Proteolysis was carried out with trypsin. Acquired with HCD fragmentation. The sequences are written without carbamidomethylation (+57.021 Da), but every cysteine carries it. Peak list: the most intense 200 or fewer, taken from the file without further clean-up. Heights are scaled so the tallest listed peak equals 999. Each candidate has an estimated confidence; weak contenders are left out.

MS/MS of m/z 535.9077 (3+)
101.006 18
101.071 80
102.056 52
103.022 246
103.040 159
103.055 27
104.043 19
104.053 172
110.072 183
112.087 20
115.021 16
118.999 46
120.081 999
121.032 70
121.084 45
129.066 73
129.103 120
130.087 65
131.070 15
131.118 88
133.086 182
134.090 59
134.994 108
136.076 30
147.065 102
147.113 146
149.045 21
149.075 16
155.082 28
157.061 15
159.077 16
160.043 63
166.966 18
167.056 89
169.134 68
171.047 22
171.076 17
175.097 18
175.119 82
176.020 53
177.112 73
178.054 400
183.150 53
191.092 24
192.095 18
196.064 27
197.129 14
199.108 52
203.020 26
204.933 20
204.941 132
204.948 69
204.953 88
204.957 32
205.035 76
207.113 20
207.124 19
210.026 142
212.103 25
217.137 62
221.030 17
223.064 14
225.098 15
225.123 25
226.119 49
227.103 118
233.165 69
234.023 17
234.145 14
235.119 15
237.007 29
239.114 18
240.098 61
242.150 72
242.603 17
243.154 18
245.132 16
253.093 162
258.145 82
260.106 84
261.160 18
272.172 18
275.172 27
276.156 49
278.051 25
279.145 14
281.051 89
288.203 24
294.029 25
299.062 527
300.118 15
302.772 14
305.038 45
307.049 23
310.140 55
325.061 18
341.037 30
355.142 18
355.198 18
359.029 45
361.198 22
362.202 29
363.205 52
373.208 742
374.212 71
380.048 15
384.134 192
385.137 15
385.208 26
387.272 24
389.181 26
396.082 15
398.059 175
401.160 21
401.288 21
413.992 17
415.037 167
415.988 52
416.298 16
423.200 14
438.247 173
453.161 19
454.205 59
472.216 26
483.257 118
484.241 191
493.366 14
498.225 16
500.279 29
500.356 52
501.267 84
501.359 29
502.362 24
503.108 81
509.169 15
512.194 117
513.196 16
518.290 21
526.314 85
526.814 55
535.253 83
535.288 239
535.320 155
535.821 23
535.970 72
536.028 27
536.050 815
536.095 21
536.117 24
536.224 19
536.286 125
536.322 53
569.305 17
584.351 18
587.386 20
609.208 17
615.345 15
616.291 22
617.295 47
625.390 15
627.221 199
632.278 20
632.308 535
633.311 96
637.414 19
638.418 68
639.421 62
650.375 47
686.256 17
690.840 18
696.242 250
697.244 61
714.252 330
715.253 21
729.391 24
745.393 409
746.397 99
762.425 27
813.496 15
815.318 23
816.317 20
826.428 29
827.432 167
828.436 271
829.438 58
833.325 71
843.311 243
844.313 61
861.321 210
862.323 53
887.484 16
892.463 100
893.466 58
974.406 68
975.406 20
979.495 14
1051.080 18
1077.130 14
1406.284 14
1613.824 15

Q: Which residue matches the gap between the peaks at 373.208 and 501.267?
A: Gap of 128.059 observed, consistent with residue mass 128.059 for glutamine (Q).

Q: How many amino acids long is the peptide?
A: Residues: 13.

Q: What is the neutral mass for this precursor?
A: Neutral mass: 1604.701 Da; formula: (m/z − 1.00728) × 3.

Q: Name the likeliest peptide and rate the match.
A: DHMQDSFLMQPEK (confident, 99%)

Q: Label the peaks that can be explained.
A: {"101.07": "immonium Q", "102.06": "immonium E", "104.05": "immonium M", "110.07": "immonium H", "120.08": "immonium F", "121.08": "immonium F isotope", "129.10": "y(1)-H2O", "130.09": "y(1)-NH3", "147.11": "y(1)", "199.11": "internal PE-CO", "217.14": "internal LM-CO", "225.10": "a(2)", "226.12": "internal QP", "227.10": "internal PE", "233.17": "internal FL-CO", "245.13": "internal LM", "253.09": "b(2)", "258.15": "y(2)-H2O", "260.11": "internal MQ", "261.16": "internal FL", "276.16": "y(2)", "355.20": "y(3)-H2O", "373.21": "y(3)", "374.21": "y(3) isotope", "384.13": "b(3)", "385.14": "b(3) isotope", "483.26": "y(4)-H2O", "484.24": "y(4)-NH3", "501.27": "y(4)", "512.19": "b(4)", "513.20": "b(4) isotope", "609.21": "b(5)-H2O", "627.22": "b(5)", "632.31": "y(5)", "633.31": "y(5) isotope", "686.26": "a(6)", "696.24": "b(6)-H2O", "697.24": "b(6)-H2O isotope", "714.25": "b(6)", "715.25": "b(6) isotope", "745.39": "y(6)", "746.40": "y(6) isotope", "833.33": "a(7)", "843.31": "b(7)-H2O", "844.31": "b(7)-H2O isotope", "861.32": "b(7)", "862.32": "b(7) isotope", "892.46": "y(7)", "893.47": "y(7) isotope", "974.41": "b(8)", "975.41": "b(8) isotope", "979.50": "y(8)"}